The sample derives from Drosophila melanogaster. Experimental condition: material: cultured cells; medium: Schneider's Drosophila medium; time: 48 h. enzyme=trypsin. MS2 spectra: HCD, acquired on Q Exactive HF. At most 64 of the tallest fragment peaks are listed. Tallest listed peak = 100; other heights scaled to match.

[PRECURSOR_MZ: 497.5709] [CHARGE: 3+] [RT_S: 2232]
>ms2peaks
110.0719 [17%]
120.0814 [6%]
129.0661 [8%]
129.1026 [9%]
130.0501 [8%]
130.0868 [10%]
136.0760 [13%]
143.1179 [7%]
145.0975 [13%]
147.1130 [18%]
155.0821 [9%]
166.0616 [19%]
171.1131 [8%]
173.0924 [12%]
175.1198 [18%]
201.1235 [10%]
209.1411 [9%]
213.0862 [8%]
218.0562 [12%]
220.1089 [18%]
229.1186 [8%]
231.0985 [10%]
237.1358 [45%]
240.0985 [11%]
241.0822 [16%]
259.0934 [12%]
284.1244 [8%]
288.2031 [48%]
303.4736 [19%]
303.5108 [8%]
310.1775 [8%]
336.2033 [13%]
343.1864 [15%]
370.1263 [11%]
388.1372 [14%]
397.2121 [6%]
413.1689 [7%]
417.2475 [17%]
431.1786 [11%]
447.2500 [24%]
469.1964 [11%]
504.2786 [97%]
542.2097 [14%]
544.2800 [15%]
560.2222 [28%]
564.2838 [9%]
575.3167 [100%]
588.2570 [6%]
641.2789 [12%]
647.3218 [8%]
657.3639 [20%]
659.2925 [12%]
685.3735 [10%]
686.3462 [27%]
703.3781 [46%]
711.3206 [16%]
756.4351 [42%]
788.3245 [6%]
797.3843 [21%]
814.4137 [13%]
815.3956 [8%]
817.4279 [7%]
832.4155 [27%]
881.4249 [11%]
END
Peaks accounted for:
175.1198	y1
288.2031	y2
417.2475	y3
504.2786	y4
575.3167	y5
703.3781	y6
832.4155	y7
173.0924	b2
431.1786	b4
560.2222	b5
659.2925	b6
686.3462	y6-NH3
343.1864	y6-H2O++
814.4137	y7-H2O
815.3956	y7-NH3
155.0821	b2-H2O
284.1244	b3-H2O
413.1689	b4-H2O
542.2097	b5-H2O
641.2789	b6-H2O
145.0975	a2
201.1235	int. EV-CO
213.0862	int. TE-H2O
229.1186	int. EV
231.0985	int. TE
241.0822	int. EE-H2O
259.0934	int. EE
370.1263	int. EEE-H2O
388.1372	int. EEE
Best hit: ATEEEVEQASELR 99%
Matched intensity: 57%
Bond coverage: 10 of 12
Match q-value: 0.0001
Neutral mass: 1489.691 Da
Order not fixed by the main ion series: A1-T2
Another precursor seems to contribute: VHVIFSYK/2 at m/z 496.78, with y1 147.1130, b2 237.1358, y2 310.1775, b3 336.2033, y3 397.2121, y4 544.2800, y5 657.3639, y6 756.4351